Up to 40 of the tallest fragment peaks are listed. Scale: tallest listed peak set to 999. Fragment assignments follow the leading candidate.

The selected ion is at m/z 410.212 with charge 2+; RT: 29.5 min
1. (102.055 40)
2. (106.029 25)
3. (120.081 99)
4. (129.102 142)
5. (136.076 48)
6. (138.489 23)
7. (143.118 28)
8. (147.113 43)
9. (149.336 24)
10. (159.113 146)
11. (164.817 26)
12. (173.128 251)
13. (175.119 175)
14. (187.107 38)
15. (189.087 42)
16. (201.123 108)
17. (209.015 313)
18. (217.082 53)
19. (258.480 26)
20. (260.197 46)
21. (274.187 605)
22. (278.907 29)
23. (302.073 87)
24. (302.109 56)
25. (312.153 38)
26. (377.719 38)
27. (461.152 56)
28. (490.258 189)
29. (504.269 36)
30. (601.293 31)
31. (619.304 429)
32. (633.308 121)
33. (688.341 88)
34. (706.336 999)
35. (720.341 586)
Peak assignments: y1 +R 175.12 | y2 +V 274.19 | y4 +TD 490.26 | y5 +E 619.30 | y6 +S 706.34 | b2 +IS 201.12 | y5-H2O 601.29 | b3-H2O 312.15 | a2 173.13 | internal-SE-CO 189.09 | internal-SE 217.08 | immonium E 102.06
Best candidate: ISETDVR - 98%
PTMs: none
Calculated mass: 818.4134 Da
Explained intensity: 58%
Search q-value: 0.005
Organism: Liquorilactobacillus hordei

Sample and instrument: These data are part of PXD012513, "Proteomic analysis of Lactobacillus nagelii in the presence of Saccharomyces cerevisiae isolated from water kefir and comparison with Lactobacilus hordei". Conditions of this sample: organism: Liquorilactobacillus hordei; strain: TMW 1.1822; material: whole culture cells; treatment: none (single culture); time: 10 hour; medium: water kefir medium. Digestion enzyme: trypsin. Mass spectrometer: Q Exactive HF. Fragmentation method: HCD.